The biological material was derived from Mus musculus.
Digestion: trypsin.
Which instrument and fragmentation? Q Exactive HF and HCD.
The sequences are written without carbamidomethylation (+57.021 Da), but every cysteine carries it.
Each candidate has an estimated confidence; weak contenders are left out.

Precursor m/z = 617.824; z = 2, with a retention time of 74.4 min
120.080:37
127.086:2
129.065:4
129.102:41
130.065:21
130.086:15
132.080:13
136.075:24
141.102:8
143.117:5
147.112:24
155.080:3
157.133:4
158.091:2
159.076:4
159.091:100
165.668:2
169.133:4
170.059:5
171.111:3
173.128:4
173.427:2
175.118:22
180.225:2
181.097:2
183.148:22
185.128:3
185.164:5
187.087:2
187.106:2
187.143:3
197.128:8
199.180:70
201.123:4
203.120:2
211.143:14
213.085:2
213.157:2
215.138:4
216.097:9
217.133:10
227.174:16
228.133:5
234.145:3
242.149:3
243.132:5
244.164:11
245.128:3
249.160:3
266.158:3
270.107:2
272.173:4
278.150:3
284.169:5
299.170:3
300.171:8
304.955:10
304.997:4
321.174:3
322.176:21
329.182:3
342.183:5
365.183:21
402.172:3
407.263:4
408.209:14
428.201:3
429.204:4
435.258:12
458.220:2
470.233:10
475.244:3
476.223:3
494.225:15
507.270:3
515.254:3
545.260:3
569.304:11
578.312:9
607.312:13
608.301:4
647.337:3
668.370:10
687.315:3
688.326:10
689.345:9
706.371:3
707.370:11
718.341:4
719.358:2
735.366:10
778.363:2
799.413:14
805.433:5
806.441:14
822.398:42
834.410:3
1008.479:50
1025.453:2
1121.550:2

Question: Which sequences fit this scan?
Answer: LLWSQLESMK [99%]

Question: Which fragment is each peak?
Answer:
y1+: 147.11
y2+: 278.15
y3+: 365.18
y4+: 494.23
y5+: 607.31
y6+: 735.37
y7+: 822.40
y8+: 1008.48
y9+: 1121.55
b2+: 227.17
y1-H2O+: 129.10
y1-NH3+: 130.09
y6-NH3+: 718.34
a2+: 199.18
internal SQL: 329.18
internal WSQ: 402.17
internal SQLE: 458.22
internal LWSQ: 515.25
immonium W: 159.09

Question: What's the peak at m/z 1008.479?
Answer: Ion: y8+. m/z: 1008.479. Corresponds to the last 8 residues (WSQLESMK), charge 1+.